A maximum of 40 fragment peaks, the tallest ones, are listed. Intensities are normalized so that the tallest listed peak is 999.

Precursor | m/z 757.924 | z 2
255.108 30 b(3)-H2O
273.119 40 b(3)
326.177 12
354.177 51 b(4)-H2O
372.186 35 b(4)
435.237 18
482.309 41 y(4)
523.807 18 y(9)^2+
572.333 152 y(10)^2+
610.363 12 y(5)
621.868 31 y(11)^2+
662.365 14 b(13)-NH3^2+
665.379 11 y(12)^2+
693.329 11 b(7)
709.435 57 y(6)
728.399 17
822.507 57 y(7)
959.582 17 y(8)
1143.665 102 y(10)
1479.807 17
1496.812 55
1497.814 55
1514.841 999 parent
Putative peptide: ANSVPSHIVQPLPR
How sure: high, 99%
Molecular formula: C67H111N21O19
Bonds covered: 9 of 13
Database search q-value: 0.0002
Order taken from the database: A1-N2, P11-R14

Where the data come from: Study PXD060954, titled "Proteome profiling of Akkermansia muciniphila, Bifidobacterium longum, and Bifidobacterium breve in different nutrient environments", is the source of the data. Species: Akkermansia muciniphila ATCC BAA-835. Recorded for this sample: strain: ATCC BAA-835; treatment: monoculture; medium: BHI base medium; material: cell pellet; time: 24 h. Proteolysis was carried out with trypsin. Measurements were performed with timsTOF Pro as the instrument.